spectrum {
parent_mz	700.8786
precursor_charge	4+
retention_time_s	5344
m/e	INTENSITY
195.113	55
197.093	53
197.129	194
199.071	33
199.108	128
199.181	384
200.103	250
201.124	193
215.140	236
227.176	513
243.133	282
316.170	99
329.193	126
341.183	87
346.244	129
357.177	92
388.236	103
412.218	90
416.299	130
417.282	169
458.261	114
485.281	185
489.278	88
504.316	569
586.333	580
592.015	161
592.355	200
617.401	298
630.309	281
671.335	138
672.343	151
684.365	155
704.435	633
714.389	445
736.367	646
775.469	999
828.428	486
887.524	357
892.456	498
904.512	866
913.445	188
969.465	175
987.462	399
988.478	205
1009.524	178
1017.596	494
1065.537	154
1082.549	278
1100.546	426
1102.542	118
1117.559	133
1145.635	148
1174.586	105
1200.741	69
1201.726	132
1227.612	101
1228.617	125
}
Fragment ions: 346.244 y3 +AKK, 417.282 y4 +A, 504.316 y5 +S, 617.401 y6 +L, 704.435 y7 +S, 775.469 y8 +A, 388.236 y8^2, 904.512 y9 +E, 1017.596 y10 +L, 1145.635 y11 +Q, 458.261 b4, 630.309 b6 +GD, 987.462 b9 +LED, 1100.546 b10 +L, 672.343 b12^2 +KD, 736.367 b13^2 +Q, 828.428 b15^2 +IA, 892.456 b16^2 +Q, 199.108 b2-17, 969.465 b9-18, 1082.549 b10-18, 200.103 int(AQ), 201.124 int(SL), 215.140 int(LE-28), 243.133 int(LE), 357.177 int(DQI)
Candidate sequences:
#1 KSLEGDLEDLKDQIAQLEASLSAAKK (99%)
Formula: C120H206N32O44 | Precursor error: -0.5 ppm | Explained intensity: 62% | Cleavages seen: 15 of 25 | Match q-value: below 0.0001 | Protein: Lamin-B1 (Lmnb1, P14733) | Residues: 158-183 | Residues whose order the peaks leave open: K1-E4, G5-D6, L7-D9, K11-D12, I14-A15, A24-K26

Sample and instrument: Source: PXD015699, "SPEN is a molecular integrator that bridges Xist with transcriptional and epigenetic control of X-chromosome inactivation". Sample origin: Mus musculus. Experimental condition: material: nuclear extract; extract: GFP-trap immunoprecipitate. Proteins were cut into peptides with trypsin. Instrument and fragmentation method: Q Exactive HF-X, HCD.